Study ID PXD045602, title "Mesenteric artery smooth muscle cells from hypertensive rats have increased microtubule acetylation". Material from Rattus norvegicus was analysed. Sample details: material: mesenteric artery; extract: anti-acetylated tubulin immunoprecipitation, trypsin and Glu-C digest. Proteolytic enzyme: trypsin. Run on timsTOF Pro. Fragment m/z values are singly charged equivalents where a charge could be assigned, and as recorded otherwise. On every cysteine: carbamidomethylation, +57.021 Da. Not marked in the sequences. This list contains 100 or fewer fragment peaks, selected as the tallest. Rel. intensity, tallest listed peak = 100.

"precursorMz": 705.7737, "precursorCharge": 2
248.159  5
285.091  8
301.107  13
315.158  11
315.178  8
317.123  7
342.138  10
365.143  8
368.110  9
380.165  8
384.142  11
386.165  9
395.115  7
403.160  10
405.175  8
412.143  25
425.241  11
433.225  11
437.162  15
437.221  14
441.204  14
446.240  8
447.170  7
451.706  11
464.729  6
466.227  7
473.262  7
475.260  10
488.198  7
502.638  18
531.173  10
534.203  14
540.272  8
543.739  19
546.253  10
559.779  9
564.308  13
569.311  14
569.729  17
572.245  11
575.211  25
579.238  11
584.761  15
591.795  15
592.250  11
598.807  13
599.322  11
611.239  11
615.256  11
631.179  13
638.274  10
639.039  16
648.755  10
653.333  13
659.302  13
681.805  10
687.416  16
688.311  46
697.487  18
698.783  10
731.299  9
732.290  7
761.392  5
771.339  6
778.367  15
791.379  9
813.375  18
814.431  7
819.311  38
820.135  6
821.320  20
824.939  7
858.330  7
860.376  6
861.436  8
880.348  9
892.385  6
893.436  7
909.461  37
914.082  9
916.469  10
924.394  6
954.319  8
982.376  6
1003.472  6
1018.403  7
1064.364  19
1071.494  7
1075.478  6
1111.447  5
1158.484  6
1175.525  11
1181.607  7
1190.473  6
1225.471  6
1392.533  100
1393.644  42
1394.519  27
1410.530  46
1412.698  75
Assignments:
- 342.138: y3
- 441.204: y4
- 572.245: y5
- 732.290: y6
- 819.311: y7
- 982.376: y8
- 1225.471: y10
- 412.143: b4-NH3
- 575.211: b5-NH3
- 1410.530: precursor
Matches:
  QGDQYSCMVGHE | probable, 90%
Elemental formula: C56H83N17O22S2 | Theoretical neutral mass: 1409.5340 Da | Error: -0.8 ppm | Explained intensity: 14%